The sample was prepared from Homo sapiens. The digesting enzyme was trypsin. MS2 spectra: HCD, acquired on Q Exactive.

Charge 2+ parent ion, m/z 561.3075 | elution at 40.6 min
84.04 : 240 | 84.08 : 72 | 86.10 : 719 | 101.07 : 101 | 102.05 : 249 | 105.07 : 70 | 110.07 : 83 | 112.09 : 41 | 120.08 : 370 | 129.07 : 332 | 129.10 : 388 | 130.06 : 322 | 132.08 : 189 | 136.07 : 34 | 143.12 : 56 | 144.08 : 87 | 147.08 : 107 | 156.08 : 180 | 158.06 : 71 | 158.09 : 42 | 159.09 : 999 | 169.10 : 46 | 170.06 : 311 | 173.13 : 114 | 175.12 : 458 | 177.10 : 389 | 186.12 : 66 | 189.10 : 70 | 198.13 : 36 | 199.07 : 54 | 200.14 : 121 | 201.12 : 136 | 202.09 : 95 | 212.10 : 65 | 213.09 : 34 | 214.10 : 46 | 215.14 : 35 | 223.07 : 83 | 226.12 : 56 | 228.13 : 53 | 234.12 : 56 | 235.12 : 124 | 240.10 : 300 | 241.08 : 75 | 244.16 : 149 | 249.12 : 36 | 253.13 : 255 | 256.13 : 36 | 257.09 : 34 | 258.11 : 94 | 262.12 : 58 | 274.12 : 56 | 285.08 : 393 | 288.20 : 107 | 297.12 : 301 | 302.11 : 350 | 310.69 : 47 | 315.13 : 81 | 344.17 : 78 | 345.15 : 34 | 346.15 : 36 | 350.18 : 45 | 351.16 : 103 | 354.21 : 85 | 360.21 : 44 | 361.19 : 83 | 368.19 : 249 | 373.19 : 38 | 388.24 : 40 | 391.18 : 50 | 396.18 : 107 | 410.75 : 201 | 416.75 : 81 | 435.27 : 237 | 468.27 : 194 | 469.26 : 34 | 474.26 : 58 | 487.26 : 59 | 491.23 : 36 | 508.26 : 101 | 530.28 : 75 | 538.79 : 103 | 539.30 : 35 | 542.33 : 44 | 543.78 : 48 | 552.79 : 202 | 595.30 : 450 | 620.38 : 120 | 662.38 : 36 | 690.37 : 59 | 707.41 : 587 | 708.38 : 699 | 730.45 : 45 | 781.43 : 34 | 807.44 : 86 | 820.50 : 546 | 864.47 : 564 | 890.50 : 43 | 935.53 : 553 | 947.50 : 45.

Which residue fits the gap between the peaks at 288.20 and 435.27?
Here the gap is 147.07, a match for phenylalanine (F) with its residue mass of 147.07.

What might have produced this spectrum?
WDLSK(+57.02)FLR [high, 90%]

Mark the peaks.
imm. W 159.09, imm. L/I 86.10, y5 707.41, y7 935.53, y6 820.50, y1 175.12, imm. F 120.08, b2 302.11, y3 435.27, precursor-NH3(2+) 552.79, y6(2+) 410.75, y7(2+) 468.27, y4 620.38, y2 288.20, y5(2+) 354.21, a2 274.12, y4(2+) 310.69, y1-NH3 158.09, imm. R-NH3 112.09

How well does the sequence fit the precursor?
Taking 561.3087 as the calculated m/z, the error equals -2.2 ppm.

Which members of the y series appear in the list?
y1, y2, y3, y4, y5, y6 and y7.